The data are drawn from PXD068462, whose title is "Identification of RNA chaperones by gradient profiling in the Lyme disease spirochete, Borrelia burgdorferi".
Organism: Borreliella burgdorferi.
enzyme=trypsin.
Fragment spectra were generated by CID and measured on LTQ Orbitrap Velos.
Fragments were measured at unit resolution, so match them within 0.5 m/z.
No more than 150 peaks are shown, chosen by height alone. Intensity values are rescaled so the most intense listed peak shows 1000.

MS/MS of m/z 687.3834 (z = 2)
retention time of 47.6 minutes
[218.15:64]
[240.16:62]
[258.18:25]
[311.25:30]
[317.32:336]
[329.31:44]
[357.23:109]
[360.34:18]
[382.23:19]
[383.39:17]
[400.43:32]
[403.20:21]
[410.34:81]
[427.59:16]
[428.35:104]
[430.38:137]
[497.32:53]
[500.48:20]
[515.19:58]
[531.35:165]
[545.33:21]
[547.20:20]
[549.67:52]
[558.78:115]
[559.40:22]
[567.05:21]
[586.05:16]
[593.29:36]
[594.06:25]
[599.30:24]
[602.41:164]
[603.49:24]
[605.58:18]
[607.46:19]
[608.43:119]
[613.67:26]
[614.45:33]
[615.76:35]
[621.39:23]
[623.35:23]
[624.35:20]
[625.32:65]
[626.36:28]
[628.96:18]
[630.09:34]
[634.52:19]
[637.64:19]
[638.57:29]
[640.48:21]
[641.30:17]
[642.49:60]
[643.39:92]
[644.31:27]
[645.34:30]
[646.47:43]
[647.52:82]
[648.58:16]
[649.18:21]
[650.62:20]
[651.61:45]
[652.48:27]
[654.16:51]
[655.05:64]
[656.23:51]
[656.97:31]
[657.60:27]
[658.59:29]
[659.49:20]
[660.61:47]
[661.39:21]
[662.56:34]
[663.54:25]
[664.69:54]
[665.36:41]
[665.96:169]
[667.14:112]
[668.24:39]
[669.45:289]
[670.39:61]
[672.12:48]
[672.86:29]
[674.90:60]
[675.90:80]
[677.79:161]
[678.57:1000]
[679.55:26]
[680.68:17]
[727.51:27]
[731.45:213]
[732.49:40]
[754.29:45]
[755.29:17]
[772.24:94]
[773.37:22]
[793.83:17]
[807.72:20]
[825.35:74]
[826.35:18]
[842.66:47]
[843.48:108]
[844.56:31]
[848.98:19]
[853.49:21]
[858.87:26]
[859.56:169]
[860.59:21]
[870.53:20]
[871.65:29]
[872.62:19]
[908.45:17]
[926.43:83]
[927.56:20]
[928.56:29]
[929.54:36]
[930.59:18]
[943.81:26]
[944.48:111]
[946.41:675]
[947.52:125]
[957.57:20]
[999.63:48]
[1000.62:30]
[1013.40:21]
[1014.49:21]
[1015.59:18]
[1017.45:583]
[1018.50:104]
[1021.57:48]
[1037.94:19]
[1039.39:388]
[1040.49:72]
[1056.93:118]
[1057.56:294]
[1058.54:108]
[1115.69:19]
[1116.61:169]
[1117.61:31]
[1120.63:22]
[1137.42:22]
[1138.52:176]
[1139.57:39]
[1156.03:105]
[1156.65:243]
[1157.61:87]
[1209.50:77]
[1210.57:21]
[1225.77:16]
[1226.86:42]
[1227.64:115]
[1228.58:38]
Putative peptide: GTVVASQEATIVAK
How sure: 99%
Other contenders: none found
Elemental formula: C59H104N16O21; Calculated monoisotopic mass: 1372.7562 Da; Mass error: -2.9 ppm; Bond coverage: 12 of 13; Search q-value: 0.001; Protein: Outer membrane porin protein Oms28 (oms28, P70854); Species: Borreliella burgdorferi; Neutral mass: 1372.752 Da
Annotated peaks: y2 at 218.15; y3 at 317.32; y5 at 531.35; y6 at 602.41; y7 at 731.45; y8 at 859.56; y9 at 946.41; y10 at 1017.45; y11 at 1116.61; y11(2+) at 558.78; y12(2+) at 608.43; b3 at 258.18; b4 at 357.23; b5 at 428.35; b6 at 515.19; b7 at 643.39; b9 at 843.48; b10 at 944.48; b11 at 1057.56; b12 at 1156.65; b13 at 1227.64; y9-18 at 928.56; y9-17 at 929.54; y10-18 at 999.63; b3-18 at 240.16; b5-18 at 410.34; b6-18 at 497.32; b7-18 at 625.32; b8-18 at 754.29; b9-18 at 825.35; b10-18 at 926.43; b12-18 at 1138.52; a4 at 329.31; y4 or y8(2+) at 430.38; p-18(2+) at 678.57; y6 iso1 at 603.49; b7 iso1 at 644.31; y7 iso1 at 732.49; b9 iso1 at 844.56; y8 iso1 at 860.59; b10-18 iso1 at 927.56; y9-17 iso1 at 930.59; y9 iso1 at 947.52; y10 iso1 at 1018.50; b11 iso1 at 1058.54; y11 iso1 at 1117.61; b12 iso1 at 1157.61; b13 iso1 at 1228.58